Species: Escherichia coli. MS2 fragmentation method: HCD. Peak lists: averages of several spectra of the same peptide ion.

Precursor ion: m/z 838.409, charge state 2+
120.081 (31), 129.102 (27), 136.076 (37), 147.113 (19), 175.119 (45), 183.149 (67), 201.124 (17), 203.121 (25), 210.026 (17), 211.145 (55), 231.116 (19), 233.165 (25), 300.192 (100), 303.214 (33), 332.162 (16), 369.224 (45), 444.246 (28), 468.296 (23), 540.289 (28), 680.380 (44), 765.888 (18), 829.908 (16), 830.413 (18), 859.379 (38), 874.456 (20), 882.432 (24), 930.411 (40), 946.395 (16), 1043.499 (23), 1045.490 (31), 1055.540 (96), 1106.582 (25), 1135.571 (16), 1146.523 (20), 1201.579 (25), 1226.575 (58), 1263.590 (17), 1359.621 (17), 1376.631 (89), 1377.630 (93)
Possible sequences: {"VMTVGTHGTTYGGNPLA": "60%"}
Annotated peaks:
* 136.076 = immonium Y
* 203.121 = a2
* 231.116 = b2
* 300.192 = y3
* 332.162 = b3
* 829.908 = precursor-17(2+)
* 830.413 = precursor-17(2+) 13C
* 1359.621 = b14-17
* 1376.631 = b14
* 1377.630 = b14 13C